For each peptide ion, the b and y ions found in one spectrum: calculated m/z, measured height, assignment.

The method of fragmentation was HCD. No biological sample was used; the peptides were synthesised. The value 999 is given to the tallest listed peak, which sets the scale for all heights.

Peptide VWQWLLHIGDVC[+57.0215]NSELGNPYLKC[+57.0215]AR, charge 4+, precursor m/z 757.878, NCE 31
[
286.1550;999 = b2
907.4818;603 = y7
454.2446;524 = y7++
596.3188;315 = y10++
1078.5463;309 = y9
976.9513;272 = y17++
414.2136;260 = b3
406.1867;251 = y3
704.3561;250 = y12++
761.3776;245 = y13++
534.2817;238 = y4
841.3929;225 = y14++
647.3657;201 = y5
872.4334;201 = y22+++
175.1190;184 = y1
1033.4933;179 = y18++
810.4070;174 = y21+++
810.4291;174 = y6
1102.0228;169 = y19++
539.7767;160 = y9++
660.8401;145 = y11++
735.0176;143 = y19+++
915.1196;139 = y23+++
511.2660;129 = y8++
1191.6302;120 = y10
1021.5248;109 = y8
1061.5123;105 = b18++
1158.5648;77 = y20++
600.2929;75 = b4
890.9271;72 = y15++
772.7123;69 = y20+++
948.4406;63 = y16++
963.5200;61 = b7
246.1561;56 = y2
1248.6523;54 = b10
1004.4909;46 = b17++
754.3794;46 = b12++
624.8298;46 = b10++
1320.6729;44 = y11
977.1461;42 = y24+++
1215.1068;39 = y21++
928.4526;39 = b23+++
482.2636;33 = b7++
]

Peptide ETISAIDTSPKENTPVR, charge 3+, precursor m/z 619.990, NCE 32
[
757.8941;999 = y14++
678.8595;541 = y12++
622.3175;469 = y11++
714.3781;418 = y13++
940.5211;338 = y8
564.8040;279 = y10++
470.7642;255 = y8++
814.4361;223 = y15++
715.3734;116 = y6
514.2802;114 = y9++
231.0975;112 = b2
1027.5531;110 = y9
1243.6277;102 = y11
175.1190;76 = y1
586.3307;66 = y5
1128.6007;64 = y10
371.2401;58 = y3
843.4683;43 = y7
864.9600;28 = y16++
472.2878;27 = y4
422.2378;26 = y7++
1356.7118;13 = y12
186.1237;7 = y3++
344.1816;6 = b3
1427.7489;6 = y13
730.3618;6 = b7
744.3648;6 = b14++
502.2508;6 = b5
918.4415;6 = b9
274.1874;5 = y2
]

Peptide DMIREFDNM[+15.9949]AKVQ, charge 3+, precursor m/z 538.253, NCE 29
[
147.0764;999 = y1
683.8428;294 = y11++
445.2769;278 = y4
907.3978;138 = b7
247.0747;121 = b2
246.1448;107 = y2
592.3123;86 = y5
374.2398;83 = y3
627.3008;76 = y10++
733.8420;72 = b12++
1021.4407;70 = b8
792.3709;69 = b6
584.7417;63 = b9++
645.3025;62 = b5
353.6812;51 = y6++
706.3552;40 = y6
296.6598;38 = y5++
516.2599;34 = b4
]

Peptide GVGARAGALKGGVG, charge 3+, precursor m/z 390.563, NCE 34
[
507.2962;999 = y12++
157.0972;490 = b2
214.1186;215 = b3
175.1077;186 = y2
417.2456;176 = y5
469.7802;134 = b11++
285.1613;125 = b7++
478.7854;66 = y11++
498.2909;66 = b12++
289.1506;44 = y4
530.3297;28 = y6
443.2669;26 = y10++
232.1292;25 = y3
729.4254;23 = y9
658.3882;22 = y8
441.2694;20 = b10++
640.3525;12 = b8
753.4366;10 = b9
601.3668;9 = y7
]

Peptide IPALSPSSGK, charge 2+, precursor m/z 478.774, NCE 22
[
422.2322;999 = y9++
746.4043;142 = y8
843.4570;90 = y9
562.2831;61 = y6
211.1441;52 = b2
675.3672;50 = y7
282.1812;32 = b3
475.2511;27 = y5
395.2653;18 = b4
482.2973;7 = b5
373.7058;4 = y8++
147.1128;2 = y1
810.4356;2 = b9
204.1343;1 = y2
291.1663;1 = y3
378.1983;1 = y4
]

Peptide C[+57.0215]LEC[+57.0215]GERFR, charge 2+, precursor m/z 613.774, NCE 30
[
412.6952;999 = y6++
175.1190;578 = y1
274.1220;498 = b2
403.1646;473 = b3
478.2885;244 = y3
322.1874;165 = y2
]

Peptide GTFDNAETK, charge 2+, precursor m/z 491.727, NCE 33
[
677.3101;999 = y6
824.3785;707 = y7
248.1605;533 = y2
562.2831;524 = y5
147.1128;295 = y1
159.0764;244 = b2
448.2402;203 = y4
377.2031;141 = y3
412.6929;82 = y7++
]

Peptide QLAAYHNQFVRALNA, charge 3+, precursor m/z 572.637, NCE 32
[
737.8811;999 = y13++
1032.5585;668 = y9
585.3123;608 = y10++
790.4570;584 = y7
643.3886;507 = y6
918.5156;442 = y8
702.3625;317 = y12++
666.8440;316 = y11++
794.4232;233 = y14++
242.1499;219 = b2
544.3202;200 = y5
204.0979;162 = y2
1169.6174;99 = y10
756.9072;64 = b13++
]

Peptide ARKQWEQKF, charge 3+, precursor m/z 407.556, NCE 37
[
356.2405;999 = b3
166.0863;912 = y1
484.2990;627 = b4
228.1455;563 = b2
799.4210;444 = b6
294.1812;373 = y2
400.2141;246 = b6++
670.3784;234 = b5
242.6532;206 = b4++
369.1845;124 = y5++
927.4796;123 = b7
335.6928;107 = b5++
464.2434;100 = b7++
422.2398;86 = y3
551.2824;75 = y4
737.3617;53 = y5
178.6239;38 = b3++
497.2613;35 = y7++
528.2909;28 = b8++
]

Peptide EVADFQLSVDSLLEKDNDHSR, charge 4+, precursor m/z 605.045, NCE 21
[
730.3538;999 = y19+++
668.3325;939 = y17+++
576.6235;827 = y15+++
807.8895;729 = y14++
619.3097;685 = y16+++
864.4316;632 = y15++
538.9288;593 = y14+++
706.6748;533 = y18+++
714.8393;323 = y12++
229.1183;219 = b2
764.3735;187 = y13++
657.3259;156 = y11++
557.2678;139 = y9++
509.9181;110 = y13+++
928.4609;99 = y16++
690.3093;90 = b6
476.8953;73 = y12+++
500.7258;54 = y8++
]